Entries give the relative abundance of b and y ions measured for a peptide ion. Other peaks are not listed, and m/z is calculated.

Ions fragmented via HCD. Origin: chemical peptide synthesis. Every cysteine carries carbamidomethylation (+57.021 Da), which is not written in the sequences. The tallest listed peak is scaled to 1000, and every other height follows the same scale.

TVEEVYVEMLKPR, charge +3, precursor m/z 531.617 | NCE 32
175.1190; 109 <y1>
201.1234; 729 <b2>
272.1717; 401 <y2>
322.6992; 45 <y5 2+>
330.1660; 78 <b3>
387.2206; 107 <y6 2+>
400.2667; 323 <y3>
436.7548; 226 <y7 2+>
459.2086; 45 <b4>
513.3508; 251 <y4>
518.2864; 480 <y8 2+>
567.8206; 277 <y9 2+>
632.3419; 212 <y10 2+>
644.3912; 464 <y5>
696.8632; 655 <y11 2+>
746.3974; 55 <y12 2+>
773.4338; 1000 <y6>
872.5023; 719 <y7>
1035.5656; 735 <y8>
1134.6340; 171 <y9>
1263.6765; 16 <y10>

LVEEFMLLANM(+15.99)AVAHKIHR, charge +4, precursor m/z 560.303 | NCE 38
175.1190; 736 <y1>
213.1598; 330 <b2>
312.1779; 355 <y2>
342.2024; 107 <b3>
345.7115; 108 <y5 2+>
381.2301; 174 <y6 2+>
425.2619; 449 <y3>
430.7643; 111 <y7 2+>
466.2829; 182 <y8 2+>
471.2449; 169 <b4>
539.8005; 150 <y9 2+>
553.3569; 434 <y4>
596.8220; 279 <y10 2+>
618.3134; 175 <b5>
632.3406; 457 <y11 2+>
688.8826; 227 <y12 2+>
690.4158; 572 <y5>
745.4246; 149 <y13 2+>
749.3538; 160 <b6>
761.4529; 1000 <y6>
810.9449; 29 <y14 2+>
860.5213; 523 <y7>
931.5585; 473 <y8>

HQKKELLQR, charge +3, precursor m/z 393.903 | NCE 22
175.1190; 303 <y1>
261.6610; 866 <b4 2+>
266.1248; 385 <b2>
303.1775; 565 <y2>
326.1823; 898 <b5 2+>
382.7243; 889 <b6 2+>
393.7452; 880 <y6 2+>
416.2616; 1000 <y3>
439.2664; 305 <b7 2+>
457.7927; 446 <y7 2+>
503.2956; 93 <b8 2+>
521.8220; 758 <y8 2+>
529.3456; 630 <y4>
658.3882; 737 <y5>
786.4832; 100 <y6>

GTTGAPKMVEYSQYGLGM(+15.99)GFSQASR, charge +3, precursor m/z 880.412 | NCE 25
175.1190; 141 <y1>
262.1510; 121 <y2>
333.1881; 111 <y3>
388.1827; 111 <b5>
461.2467; 120 <y4>
548.2787; 445 <y5>
563.7691; 226 <y11 2+>
645.3008; 457 <y12 2+>
675.8215; 114 <b13 2+>
695.3471; 128 <y6>
752.3686; 718 <y7>
757.3532; 126 <b14 2+>
785.8640; 300 <b15 2+>
870.9167; 393 <b17 2+>
899.4040; 105 <y8>
956.4254; 1000 <y9>
972.4819; 254 <b10>
1046.4794; 96 <b20 2+>
1069.5095; 141 <y10>
1126.5273; 798 <y20 2+>
1126.5310; 798 <y11>
1222.5773; 112 <b12>
1289.5942; 241 <y12>
1350.6359; 282 <b13>
1513.6991; 146 <b14>

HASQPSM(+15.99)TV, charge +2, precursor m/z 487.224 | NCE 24
219.1339; 1000 <y2>
424.1939; 470 <b4>
428.6845; 462 <b8 2+>
521.2466; 418 <b5>
550.2542; 275 <y5>
608.2787; 265 <b6>
755.3141; 740 <b7>
856.3618; 268 <b8>

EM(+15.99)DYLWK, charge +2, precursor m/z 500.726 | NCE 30
147.1128; 531 <y1>
277.0853; 33 <b2>
333.1921; 1000 <y2>
392.1122; 28 <b3>
436.2046; 51 <y6 2+>
446.2762; 487 <y3>
555.1755; 33 <b4>
609.3395; 260 <y4>
668.2596; 14 <b5>
724.3665; 773 <y5>
871.4019; 39 <y6>

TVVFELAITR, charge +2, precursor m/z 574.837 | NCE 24
175.1190; 36 <y1>
201.1234; 751 <b2>
276.1666; 81 <y2>
300.1918; 289 <b3>
389.2507; 107 <y3>
425.2451; 60 <y7 2+>
447.2602; 42 <b4>
460.2878; 219 <y4>
474.7793; 165 <y8 2+>
573.3719; 249 <y5>
576.3028; 42 <b5>
689.3868; 13 <b6>
702.4145; 375 <y6>
760.4240; 13 <b7>
849.4828; 828 <y7>
948.5513; 1000 <y8>

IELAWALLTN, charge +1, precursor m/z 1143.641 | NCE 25
133.0608; 6 <y1>
234.1084; 68 <y2>
243.1339; 42 <b2>
347.1925; 43 <y3>
356.2180; 127 <b3>
427.2551; 244 <b4>
460.2766; 36 <y4>
531.3137; 48 <y5>
613.3344; 228 <b5>
684.3715; 1000 <b6>
717.3930; 81 <y6>
788.4301; 11 <y7>
797.4556; 768 <b7>
901.5142; 5 <y8>
910.5397; 239 <b8>
1011.5873; 103 <b9>

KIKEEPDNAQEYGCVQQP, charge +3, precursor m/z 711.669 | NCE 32
116.0706; 1000 <y1>
242.1863; 44 <b2>
244.1292; 60 <y2>
370.2813; 25 <b3>
420.7267; 13 <b7 2+>
499.3239; 24 <b4>
513.2667; 36 <b9 2+>
577.2960; 89 <b10 2+>
628.3665; 106 <b5>
641.8173; 268 <b11 2+>
723.3490; 124 <b12 2+>
751.8597; 134 <b13 2+>
831.8751; 270 <b14 2+>
840.4462; 37 <b7>
881.4092; 123 <b15 2+>
945.4385; 59 <b16 2+>
954.4891; 37 <b8>
1009.4678; 35 <b17 2+>
1025.5262; 48 <b9>
1153.5848; 41 <b10>
1282.6273; 49 <b11>